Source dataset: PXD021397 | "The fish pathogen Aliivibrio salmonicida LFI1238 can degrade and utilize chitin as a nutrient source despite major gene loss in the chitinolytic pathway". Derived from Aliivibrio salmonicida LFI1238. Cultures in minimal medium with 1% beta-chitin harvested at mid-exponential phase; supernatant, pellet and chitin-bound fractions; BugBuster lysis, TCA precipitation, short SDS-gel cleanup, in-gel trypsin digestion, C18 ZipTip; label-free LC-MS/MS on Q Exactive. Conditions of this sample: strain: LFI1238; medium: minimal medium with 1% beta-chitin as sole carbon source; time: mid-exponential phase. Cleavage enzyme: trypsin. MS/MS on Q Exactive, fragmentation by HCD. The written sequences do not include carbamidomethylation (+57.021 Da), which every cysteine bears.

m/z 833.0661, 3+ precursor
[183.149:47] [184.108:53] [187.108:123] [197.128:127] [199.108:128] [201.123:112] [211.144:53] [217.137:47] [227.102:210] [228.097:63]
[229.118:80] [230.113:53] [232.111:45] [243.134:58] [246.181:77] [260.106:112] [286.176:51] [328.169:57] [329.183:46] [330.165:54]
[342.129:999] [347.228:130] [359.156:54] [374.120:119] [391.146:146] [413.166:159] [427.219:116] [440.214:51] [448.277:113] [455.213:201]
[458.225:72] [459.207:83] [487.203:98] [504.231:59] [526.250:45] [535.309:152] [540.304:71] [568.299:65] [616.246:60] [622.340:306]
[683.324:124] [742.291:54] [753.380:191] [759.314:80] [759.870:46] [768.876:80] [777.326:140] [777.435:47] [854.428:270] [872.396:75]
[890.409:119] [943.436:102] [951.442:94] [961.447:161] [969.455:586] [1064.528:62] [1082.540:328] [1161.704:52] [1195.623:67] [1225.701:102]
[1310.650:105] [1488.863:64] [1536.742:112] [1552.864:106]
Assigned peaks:
| m/z | ion |
|---|---|
| 246.181 | y2 +VK |
| 347.228 | y3 +T |
| 448.277 | y4 +T |
| 535.309 | y5 +S |
| 622.340 | y6 +S |
| 753.380 | y7 +M |
| 854.428 | y8 +T |
| 969.455 | y9 +D |
| 1082.540 | y10 +L |
| 1195.623 | y11 +L |
| 1310.650 | y12 +D |
| 1536.742 | y14 +PE |
| 768.876 | y14(2+) |
| 260.106 | b2 +QM |
| 391.146 | b3 +M |
| 504.231 | b4 +I |
| 777.326 | b7 +ESG |
| 890.409 | b8 +I |
| 961.447 | b9 +A |
| 951.442 | y9-H2O |
| 1064.528 | y10-H2O |
| 759.870 | y14-H2O(2+) |
| 374.120 | b3-NH3 |
| 487.203 | b4-NH3 |
| 616.246 | b5-NH3 |
| 759.314 | b7-H2O |
| 872.396 | b8-H2O |
| 943.436 | b9-H2O |
| 232.111 | a2 |
| 199.108 | internal PE-CO |
| 201.123 | internal TV |
| 227.102 | internal PE |
| 229.118 | internal DL |
| 243.134 | internal IE |
| 329.183 | internal SGIA |
| 330.165 | internal IES |
| 342.129 | internal PED |
| 413.166 | internal APED |
| 455.213 | internal PEDL |
| 568.299 | internal PEDLL |
| 683.324 | internal PEDLLD |
Suggested sequence: QMMIESGIAPEDLLDTMSSTTVK
Probability: 0.99
Chemical formula: C104H177N25O39S3; Error: -1.3 ppm; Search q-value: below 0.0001; Taxon: Aliivibrio salmonicida; Precursor neutral mass: 2496.176 Da; Order not fixed by the main ion series: Q1-M2, E5-G7, P10-E11, V22-K23